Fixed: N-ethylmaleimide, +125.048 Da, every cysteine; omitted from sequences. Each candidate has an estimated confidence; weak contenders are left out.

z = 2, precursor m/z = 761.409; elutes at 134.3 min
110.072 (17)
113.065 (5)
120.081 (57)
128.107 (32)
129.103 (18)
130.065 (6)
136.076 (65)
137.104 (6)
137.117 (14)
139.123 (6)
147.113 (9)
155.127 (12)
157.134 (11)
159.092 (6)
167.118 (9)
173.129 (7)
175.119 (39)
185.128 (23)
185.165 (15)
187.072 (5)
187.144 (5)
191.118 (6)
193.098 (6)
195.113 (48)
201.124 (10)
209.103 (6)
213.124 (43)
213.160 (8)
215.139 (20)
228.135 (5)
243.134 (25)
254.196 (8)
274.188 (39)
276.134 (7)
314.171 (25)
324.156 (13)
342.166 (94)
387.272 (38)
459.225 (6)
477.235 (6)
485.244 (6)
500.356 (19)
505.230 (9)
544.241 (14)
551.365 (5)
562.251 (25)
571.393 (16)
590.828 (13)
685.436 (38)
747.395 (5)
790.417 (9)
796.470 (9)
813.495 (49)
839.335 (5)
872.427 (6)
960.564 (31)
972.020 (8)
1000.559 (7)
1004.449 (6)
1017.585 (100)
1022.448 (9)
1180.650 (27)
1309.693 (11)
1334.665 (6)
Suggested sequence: (ac)-LGEYGFQNALIVR, 75%
Ions assigned: 120.08 imm(F), 128.11 a(1), 136.08 imm(Y), 175.12 y(1), 185.13 a(2), 185.17 internal-IV-CO, 187.07 internal-GE, 195.11 b(2)-H2O, 213.12 b(2), 213.16 internal-IV, 274.19 y(2), 276.13 internal-FQ, 314.17 a(3), 324.16 b(3)-H2O, 342.17 b(3), 387.27 y(3), 477.24 a(4), 500.36 y(4), 505.23 b(4), 544.24 b(5)-H2O, 562.25 b(5), 571.39 y(5), 590.83 y(10)++, 685.44 y(6), 796.47 y(7)-NH3, 813.50 y(7), 960.56 y(8), 1000.56 y(9)-NH3, 1004.45 b(9)-H2O, 1017.59 y(9), 1180.65 y(10), 1309.69 y(11)

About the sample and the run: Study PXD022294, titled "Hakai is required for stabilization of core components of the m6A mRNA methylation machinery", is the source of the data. The sample is from Drosophila melanogaster. Sample conditions: strain: S2R+; material: cells; silac mix: Hakai knockdown (heavy) vs lacZ control knockdown (light), forward. The proteins were cleaved with trypsin. Instrument: Q Exactive Plus, HCD.